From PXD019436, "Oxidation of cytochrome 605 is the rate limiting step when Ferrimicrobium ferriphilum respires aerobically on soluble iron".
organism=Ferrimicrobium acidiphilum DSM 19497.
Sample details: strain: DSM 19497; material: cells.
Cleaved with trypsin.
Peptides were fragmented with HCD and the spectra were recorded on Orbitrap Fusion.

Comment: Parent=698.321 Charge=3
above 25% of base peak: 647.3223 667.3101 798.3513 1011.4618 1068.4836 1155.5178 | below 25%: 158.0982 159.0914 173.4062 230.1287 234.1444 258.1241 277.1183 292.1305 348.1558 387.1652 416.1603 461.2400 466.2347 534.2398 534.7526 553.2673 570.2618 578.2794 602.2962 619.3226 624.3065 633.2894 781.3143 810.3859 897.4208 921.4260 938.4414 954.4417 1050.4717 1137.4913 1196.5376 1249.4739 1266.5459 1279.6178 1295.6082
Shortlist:
- WAEFLYQSGGGVMNSTMSK [99%]
Chemical formula: C92H137N23O29S2; Bond coverage: 15 of 18; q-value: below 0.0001; Taxon: Ferrimicrobium acidiphilum; Observed mass: 2091.941 Da
Assignments:
y7	798.3513
y12	1155.5178
y11	1068.4836
b5	647.3223
y6	667.3101
y10	1011.4618
y9	954.4417
b6	810.3859
y5	553.2673
y8	897.4208
b11	1196.5376
b3	387.1652
y13-H2O²⁺	633.2894
b2	258.1241
Imm-W	159.0914
int(YQ)	292.1305
a5	619.3226
y4	466.2347
b7	938.4414
b4	534.2398
y13-NH3	1266.5459
y2	234.1444
int(AEFL)	461.2400
b12	1295.6082
a2	230.1287
y11-H2O	1050.4717
y3-NH3	348.1558
b7-NH3	921.4260
int(EF)	277.1183